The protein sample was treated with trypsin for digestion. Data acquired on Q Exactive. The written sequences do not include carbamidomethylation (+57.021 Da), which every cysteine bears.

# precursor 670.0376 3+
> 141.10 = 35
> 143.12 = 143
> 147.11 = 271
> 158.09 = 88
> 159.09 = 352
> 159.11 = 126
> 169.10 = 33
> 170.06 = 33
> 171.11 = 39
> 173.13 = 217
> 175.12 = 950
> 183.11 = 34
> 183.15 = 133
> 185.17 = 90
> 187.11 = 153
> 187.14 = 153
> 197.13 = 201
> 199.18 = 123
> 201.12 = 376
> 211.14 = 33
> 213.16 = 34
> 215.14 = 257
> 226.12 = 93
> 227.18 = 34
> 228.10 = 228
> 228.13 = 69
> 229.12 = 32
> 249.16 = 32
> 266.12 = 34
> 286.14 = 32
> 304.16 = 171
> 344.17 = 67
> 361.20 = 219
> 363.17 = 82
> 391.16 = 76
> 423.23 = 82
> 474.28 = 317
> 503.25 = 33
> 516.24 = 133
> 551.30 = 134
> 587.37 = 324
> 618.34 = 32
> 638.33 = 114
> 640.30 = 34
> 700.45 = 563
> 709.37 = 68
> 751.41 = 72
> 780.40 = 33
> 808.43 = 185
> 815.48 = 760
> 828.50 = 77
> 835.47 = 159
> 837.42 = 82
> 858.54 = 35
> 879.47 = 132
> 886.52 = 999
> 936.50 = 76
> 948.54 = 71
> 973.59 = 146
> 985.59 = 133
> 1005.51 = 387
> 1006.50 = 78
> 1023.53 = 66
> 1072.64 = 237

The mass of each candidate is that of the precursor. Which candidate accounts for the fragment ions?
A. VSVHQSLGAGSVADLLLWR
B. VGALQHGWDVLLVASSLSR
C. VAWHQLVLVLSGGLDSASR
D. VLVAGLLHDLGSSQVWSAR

A, which is VSVHQSLGAGSVADLLLWR. A count of matched b and y ions gives 17 for A, 2 for B, 3 for C and 3 for D.

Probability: 99%
Peak assignments:
| m/z | ion |
|---|---|
| 886.52 | y7 |
| 175.12 | y1 |
| 815.48 | y6 |
| 700.45 | y5 |
| 1005.51 | b11-18 |
| 201.12 | SL internal |
| 159.09 | immonium W |
| 587.37 | y4 |
| 474.28 | y3 |
| 361.20 | y2 |
| 173.13 | SL-28 internal |
| 808.43 | b8 |
| 187.11 | b2 |
| 143.12 | LG-28 internal |
| 551.30 | b5 |
| 985.59 | y8 |
| 879.47 | b9 |
| 159.11 | a2 |
| 199.18 | LL-28 internal |
| 638.33 | b6 |
| 158.09 | y1-17 |
| 423.23 | b4 |
| 1006.50 | b11-17 |
| 936.50 | b10 |
| 751.41 | b7 |
| 344.17 | y2-17 |
| 1023.53 | b11 |
| 171.11 | LG internal |
| 183.11 | SL-18 internal |
| 227.18 | LL internal |
| 266.12 | HQ internal |
| 503.25 | b11-18(2+) |
| 169.10 | b2-18 |
| 286.14 | VAD internal |
| 229.12 | DL internal |